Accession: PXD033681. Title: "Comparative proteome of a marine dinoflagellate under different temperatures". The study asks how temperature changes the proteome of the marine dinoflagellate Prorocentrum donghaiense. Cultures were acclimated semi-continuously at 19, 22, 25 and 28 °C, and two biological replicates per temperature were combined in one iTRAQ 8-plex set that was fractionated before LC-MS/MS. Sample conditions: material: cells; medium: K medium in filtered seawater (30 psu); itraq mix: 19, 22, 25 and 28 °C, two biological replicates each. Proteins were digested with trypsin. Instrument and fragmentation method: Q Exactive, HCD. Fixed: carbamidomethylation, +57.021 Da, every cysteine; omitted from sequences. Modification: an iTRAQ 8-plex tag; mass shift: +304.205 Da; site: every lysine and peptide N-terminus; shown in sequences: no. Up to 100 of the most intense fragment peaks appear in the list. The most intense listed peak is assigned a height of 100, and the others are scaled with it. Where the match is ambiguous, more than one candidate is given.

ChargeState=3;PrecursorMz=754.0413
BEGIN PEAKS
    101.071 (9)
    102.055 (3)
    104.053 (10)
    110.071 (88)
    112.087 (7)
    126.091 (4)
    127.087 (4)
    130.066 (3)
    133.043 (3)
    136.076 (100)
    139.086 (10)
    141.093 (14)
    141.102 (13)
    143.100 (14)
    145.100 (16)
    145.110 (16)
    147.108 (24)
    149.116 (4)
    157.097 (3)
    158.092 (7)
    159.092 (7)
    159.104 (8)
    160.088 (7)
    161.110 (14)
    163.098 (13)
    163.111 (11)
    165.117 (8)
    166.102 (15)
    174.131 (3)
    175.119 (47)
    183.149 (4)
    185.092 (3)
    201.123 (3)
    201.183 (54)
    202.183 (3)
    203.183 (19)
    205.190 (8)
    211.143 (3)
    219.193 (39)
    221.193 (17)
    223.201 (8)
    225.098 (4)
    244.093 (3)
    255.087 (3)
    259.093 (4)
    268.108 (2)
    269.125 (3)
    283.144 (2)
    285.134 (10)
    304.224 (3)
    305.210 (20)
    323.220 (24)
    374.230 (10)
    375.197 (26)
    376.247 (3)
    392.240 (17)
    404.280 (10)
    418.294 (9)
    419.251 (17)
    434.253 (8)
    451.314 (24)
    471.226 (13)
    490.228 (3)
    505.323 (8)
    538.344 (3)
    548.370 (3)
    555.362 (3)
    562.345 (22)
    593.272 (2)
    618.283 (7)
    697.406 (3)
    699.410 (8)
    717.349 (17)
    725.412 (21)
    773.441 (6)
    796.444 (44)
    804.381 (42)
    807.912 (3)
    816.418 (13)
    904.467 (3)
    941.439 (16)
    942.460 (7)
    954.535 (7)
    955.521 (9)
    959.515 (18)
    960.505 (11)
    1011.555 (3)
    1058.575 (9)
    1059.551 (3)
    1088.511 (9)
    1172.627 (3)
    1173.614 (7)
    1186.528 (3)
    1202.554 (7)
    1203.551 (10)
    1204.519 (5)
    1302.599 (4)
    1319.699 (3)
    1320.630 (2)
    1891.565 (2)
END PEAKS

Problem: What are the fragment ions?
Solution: y1 +R 175.119, y3 +AE 375.197, y4 +D 490.228, y5 +Q 618.283, y6 +V 717.349, y7 +S 804.381, y8 +H 941.439, y8++ 471.226, y9 +F 1088.511, y10 +N 1202.554, b1 +S 392.240, b2 +L 505.323, b3 +G 562.345, b4 +Y 725.412, b5 +A 796.444, b6 +Y 959.515, b7 +V 1058.575, b8 +N 1172.627, b9 +F 1319.699, y1-NH3 158.092, y10-NH3++ 593.272, HS internal 225.098, QD internal 244.093, FH internal 285.134, immonium Q 101.071, immonium E 102.055, immonium H 110.071, immonium R-NH3 112.087, immonium Y 136.076, whole tag 305.210

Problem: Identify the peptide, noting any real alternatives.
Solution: SLGYAYVNFHSVQDAER, 0.90

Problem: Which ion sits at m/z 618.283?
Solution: Ion: y5. m/z: 618.283. Corresponds to the last 5 residues (QDAER), charge 1+.